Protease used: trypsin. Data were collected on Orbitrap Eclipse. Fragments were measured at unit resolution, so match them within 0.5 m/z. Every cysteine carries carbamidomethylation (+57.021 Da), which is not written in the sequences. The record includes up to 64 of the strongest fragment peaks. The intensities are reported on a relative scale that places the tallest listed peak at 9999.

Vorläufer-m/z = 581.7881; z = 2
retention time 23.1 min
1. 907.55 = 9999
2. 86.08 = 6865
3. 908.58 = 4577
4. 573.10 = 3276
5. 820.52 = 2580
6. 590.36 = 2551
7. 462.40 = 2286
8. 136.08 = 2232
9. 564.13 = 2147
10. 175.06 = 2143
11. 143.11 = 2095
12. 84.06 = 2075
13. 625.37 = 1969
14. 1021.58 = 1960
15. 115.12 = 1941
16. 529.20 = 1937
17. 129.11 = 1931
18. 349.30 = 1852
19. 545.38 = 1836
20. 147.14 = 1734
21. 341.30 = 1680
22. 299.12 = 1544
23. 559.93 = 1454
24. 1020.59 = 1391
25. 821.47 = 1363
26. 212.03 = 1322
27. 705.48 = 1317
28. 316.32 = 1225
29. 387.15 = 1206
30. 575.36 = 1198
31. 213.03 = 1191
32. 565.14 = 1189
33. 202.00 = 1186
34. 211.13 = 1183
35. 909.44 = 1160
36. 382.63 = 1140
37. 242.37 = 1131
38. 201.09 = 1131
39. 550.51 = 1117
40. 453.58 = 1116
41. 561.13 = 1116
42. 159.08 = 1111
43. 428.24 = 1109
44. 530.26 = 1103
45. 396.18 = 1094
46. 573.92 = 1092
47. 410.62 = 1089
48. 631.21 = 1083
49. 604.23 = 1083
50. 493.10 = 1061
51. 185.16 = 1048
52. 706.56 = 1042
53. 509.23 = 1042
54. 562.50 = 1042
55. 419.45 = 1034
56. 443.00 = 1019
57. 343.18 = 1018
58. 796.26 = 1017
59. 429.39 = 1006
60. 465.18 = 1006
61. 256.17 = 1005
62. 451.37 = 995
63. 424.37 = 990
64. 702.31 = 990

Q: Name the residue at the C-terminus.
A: Arginine, written R.

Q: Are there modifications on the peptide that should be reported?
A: Nope.

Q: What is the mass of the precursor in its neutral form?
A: Applying (m/z − 1.00728) × 2 yields 1161.562 Da.

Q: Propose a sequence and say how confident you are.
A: AALSDDQLSSR, probability 0.99

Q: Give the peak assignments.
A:
imm. L/I: 86.08
a2: 115.12
b2: 143.11
y1: 175.06
b3: 256.17
b4: 343.18
y3: 349.30
y4: 462.40
precursor-H2O++: 573.10
y5: 590.36
y6: 705.48
y7: 820.52
y7 13C: 821.47
y8: 907.55
y8 13C: 908.58
y9: 1020.59

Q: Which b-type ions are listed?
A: b2, b3 and b4.

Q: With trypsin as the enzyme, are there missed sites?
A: There are none.

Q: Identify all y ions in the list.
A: y1, y3, y4, y5, y6, y7, y8 and y9.

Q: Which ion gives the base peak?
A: The ion y8 accounts for m/z 907.55: the last 8 residues (SDDQLSSR), charge 1+.